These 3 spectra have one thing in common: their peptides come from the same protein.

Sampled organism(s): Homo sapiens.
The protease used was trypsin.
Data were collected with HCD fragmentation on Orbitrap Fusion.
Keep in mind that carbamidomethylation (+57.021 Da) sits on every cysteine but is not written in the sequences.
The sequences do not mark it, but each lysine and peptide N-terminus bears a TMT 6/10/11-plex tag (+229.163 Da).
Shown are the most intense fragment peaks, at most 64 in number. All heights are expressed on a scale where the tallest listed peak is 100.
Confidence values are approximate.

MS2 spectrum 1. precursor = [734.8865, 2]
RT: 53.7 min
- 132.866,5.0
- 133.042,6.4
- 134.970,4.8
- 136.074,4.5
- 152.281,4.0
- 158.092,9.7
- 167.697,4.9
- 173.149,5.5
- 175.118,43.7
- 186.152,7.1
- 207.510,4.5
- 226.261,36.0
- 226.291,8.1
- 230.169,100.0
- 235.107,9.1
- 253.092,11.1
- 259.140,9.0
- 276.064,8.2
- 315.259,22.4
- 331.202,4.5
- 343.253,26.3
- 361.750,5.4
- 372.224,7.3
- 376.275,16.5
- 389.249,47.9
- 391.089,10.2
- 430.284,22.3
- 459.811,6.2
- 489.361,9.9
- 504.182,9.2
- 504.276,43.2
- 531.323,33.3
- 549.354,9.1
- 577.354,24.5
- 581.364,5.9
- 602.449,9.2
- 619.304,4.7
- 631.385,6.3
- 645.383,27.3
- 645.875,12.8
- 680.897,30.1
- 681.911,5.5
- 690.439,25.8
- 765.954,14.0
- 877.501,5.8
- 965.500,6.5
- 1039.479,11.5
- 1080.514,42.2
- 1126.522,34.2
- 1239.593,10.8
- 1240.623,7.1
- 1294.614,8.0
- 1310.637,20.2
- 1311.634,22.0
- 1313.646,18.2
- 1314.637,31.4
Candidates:
1) ISFLCDDLTR: very high, 99%
Peaks accounted for: 175.118 is y1 +R; 389.249 is y3 +LT; 504.276 is y4 +D; 619.304 is y5 +D; 1039.479 is y8 +FLC; 1126.522 is y9 +S; 343.253 is b1 +I; 430.284 is b2 +S; 577.354 is b3 +F; 690.439 is b4 +L; 965.500 is b6 +CD; 1080.514 is b7 +D; 158.092 is y1-NH3; 259.140 is y2-NH3; 372.224 is y3-NH3; 315.259 is a1; 549.354 is a3; 235.107 is SF internal; 276.064 is CD internal; 391.089 is CDD internal; 133.042 is imm. C(cam); 230.169 is tag ion

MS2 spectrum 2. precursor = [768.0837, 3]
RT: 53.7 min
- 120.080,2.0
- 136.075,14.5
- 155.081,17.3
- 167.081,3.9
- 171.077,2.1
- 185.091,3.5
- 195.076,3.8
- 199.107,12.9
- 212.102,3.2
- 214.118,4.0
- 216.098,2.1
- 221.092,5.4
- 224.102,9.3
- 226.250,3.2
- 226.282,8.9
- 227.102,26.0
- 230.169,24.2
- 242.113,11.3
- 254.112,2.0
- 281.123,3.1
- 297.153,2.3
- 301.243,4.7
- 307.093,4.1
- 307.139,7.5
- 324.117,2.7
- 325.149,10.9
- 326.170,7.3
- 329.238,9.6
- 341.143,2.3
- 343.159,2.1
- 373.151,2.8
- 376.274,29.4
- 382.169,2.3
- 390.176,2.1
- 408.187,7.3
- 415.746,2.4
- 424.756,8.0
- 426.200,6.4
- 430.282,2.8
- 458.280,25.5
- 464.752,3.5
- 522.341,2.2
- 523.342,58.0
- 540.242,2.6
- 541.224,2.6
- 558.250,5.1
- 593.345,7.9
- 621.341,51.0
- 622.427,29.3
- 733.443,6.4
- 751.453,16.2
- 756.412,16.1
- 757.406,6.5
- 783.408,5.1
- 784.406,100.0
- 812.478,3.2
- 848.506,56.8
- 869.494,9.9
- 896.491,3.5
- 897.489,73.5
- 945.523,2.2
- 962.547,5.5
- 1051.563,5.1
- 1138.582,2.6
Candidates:
1) VEYYIPGSTTNPEVFK: very high, 99%
Peaks accounted for: 376.274 is y1 +K; 523.342 is y2 +F; 751.453 is y4 +EV; 848.506 is y5 +P; 424.756 is y5^2+; 962.547 is y6 +N; 329.238 is b1 +V; 458.280 is b2 +E; 621.341 is b3 +Y; 784.406 is b4 +Y; 897.489 is b5 +I; 1051.563 is b7 +PG; 733.443 is y4-H2O; 945.523 is y6-NH3; 301.243 is a1; 430.282 is a2; 593.345 is a3; 756.412 is a4; 869.494 is a5; 155.081 is PG internal; 199.107 is PE-CO internal; 212.102 is NP internal; 216.098 is TN internal; 224.102 is PGS-H2O internal; 227.102 is PE internal; 242.113 is PGS internal; 326.170 is PEV internal; 341.143 is NPE internal; 343.159 is PGST internal; 558.250 is PGSTTN internal; 120.080 is imm. F; 136.075 is imm. Y; 230.169 is tag ion

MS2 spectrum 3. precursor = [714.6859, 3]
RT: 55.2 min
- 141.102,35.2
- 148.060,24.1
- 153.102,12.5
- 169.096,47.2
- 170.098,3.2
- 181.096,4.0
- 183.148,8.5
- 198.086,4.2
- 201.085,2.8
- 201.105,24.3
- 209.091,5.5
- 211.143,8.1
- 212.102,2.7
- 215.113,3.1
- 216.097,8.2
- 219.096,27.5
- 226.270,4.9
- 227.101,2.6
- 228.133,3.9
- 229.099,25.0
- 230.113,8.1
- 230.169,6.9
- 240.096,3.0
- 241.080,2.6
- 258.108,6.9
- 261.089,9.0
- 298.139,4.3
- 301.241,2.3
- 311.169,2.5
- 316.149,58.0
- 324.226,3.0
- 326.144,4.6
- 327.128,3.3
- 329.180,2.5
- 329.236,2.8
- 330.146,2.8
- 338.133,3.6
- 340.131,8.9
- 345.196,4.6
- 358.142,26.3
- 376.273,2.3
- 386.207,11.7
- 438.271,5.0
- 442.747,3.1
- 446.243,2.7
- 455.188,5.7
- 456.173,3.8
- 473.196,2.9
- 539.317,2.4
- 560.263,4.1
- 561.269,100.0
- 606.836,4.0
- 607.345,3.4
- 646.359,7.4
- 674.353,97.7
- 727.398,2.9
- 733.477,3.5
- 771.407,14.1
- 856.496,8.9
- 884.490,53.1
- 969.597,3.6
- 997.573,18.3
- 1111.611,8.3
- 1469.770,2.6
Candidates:
1) DTDIPLLNTQEPMEPAE: very high, 99%
Peaks accounted for: 148.060 is y1 +E; 219.096 is y2 +A; 316.149 is y3 +P; 345.196 is b1 +D; 446.243 is b2 +T; 561.269 is b3 +D; 674.353 is b4 +I; 771.407 is b5 +P; 884.490 is b6 +L; 997.573 is b7 +L; 1111.611 is b8 +N; 1469.770 is b11 +TQE; 201.085 is y2-H2O; 298.139 is y3-H2O; 646.359 is a4; 856.496 is a6; 141.102 is PA-CO internal; 169.096 is PA internal; 183.148 is IP-CO internal; 198.086 is NT-H2O internal; 201.105 is PM-CO internal; 209.091 is EP-H2O internal; 211.143 is IP internal; 212.102 is TQ-H2O internal; 216.097 is NT internal; 227.101 is EP internal; 228.133 is LN internal; 229.099 is PM internal; 230.113 is TQ internal; 240.096 is QE-H2O internal; 258.108 is QE internal; 261.089 is ME internal; 311.169 is LNT-H2O internal; 324.226 is IPL internal; 329.180 is LNT internal; 340.131 is EPM-H2O internal; 358.142 is EPM internal; 438.271 is PLLN internal; 473.196 is NTQE internal; 539.317 is PLLNT internal; 230.169 is tag ion; 170.098 is PA internal isotope

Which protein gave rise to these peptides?
CUB domain-containing protein 1 (CDCP1, Q9H5V8).

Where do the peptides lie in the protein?
VEYYIPGSTTNPEVFK (281-296), ISFLCDDLTR (397-406), DTDIPLLNTQEPMEPAE (820-836).

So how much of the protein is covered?
They cover 5% of the protein, 43 of its 836 residues.